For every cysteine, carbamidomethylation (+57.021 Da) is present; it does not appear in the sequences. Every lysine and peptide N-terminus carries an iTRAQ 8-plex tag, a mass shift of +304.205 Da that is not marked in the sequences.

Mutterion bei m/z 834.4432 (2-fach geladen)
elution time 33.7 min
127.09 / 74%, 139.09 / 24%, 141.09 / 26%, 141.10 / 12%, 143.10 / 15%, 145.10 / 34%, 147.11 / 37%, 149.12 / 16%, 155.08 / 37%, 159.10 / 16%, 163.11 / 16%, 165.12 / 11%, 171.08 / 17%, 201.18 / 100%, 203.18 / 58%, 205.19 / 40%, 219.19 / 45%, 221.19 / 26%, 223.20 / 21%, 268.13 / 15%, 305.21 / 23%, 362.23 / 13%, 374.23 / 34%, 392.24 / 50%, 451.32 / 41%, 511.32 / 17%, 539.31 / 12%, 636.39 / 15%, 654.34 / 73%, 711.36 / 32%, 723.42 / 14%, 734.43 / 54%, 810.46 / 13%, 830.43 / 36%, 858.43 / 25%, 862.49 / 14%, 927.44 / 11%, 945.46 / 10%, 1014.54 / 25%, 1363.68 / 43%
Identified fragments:
  305.21 cleaved tag
  392.24 b1
  451.32 y1
  511.32 a2
  539.31 b2
  636.39 y3
  654.34 b3
  711.36 b4
  723.42 y4
  810.46 y5
  830.43 a5
  858.43 b5
  927.44 b6-H2O
  945.46 b6
  1014.54 y7
Peptide call: SFDGFSSGQK (confidence 99%)
Modifications: only the fixed ones
Monoisotopic mass: 1666.8776 Da
Precursor mass error: -3.5 ppm
Bond coverage: 8 of 9
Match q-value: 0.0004
Protein: Heme-binding protein 2 (HEBP2, A0A8C2RRP3)
Position in protein: 188-197
Observed mass: 1666.872 Da
Order not shown by the fragments: G8-Q9

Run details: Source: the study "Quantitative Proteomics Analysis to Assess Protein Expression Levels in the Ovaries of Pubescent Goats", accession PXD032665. The biological source of the sample is Capra hircus. Conditions of this sample: strain: Anhui white goat; material: ovary; itraq mix: prepubertal and pubertal ovaries. Enzymatic digestion was performed using trypsin. MS instrument: Q Exactive HF.